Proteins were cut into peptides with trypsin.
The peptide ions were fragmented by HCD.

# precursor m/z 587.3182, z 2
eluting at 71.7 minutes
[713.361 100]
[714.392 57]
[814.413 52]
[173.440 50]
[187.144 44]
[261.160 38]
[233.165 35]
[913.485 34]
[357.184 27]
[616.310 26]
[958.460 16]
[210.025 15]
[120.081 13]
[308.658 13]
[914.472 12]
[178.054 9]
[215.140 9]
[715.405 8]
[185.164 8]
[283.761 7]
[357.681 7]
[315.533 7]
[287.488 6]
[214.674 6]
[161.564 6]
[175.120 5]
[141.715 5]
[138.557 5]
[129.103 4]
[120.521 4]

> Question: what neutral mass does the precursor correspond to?
In daltons, 1172.622, from (m/z − 1.00728) × 2.

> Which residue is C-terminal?
The residue is arginine (R).

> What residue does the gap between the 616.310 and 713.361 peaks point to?
The difference is 97.051, which corresponds to proline (P), residue mass 97.053.

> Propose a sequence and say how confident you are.
LFVTPPEGSAR
How sure: 0.99

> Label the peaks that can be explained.
F immonium = 120.08, y1 = 175.12, a2 = 233.17, b2 = 261.16, y6++ = 308.66, y7++ = 357.18, y6 = 616.31, y7 = 713.36, y8 = 814.41, y9 = 913.49

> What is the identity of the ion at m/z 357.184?
m/z 357.184 = y7++; the last 7 residues (PPEGSAR), charge 2+.

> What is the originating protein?
Ensconsin (Map7, O88735), residues 274 to 284.

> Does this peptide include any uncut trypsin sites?
Missed cleavages: none.

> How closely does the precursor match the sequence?
A theoretical m/z of 587.3168 puts the error at +2.4 ppm.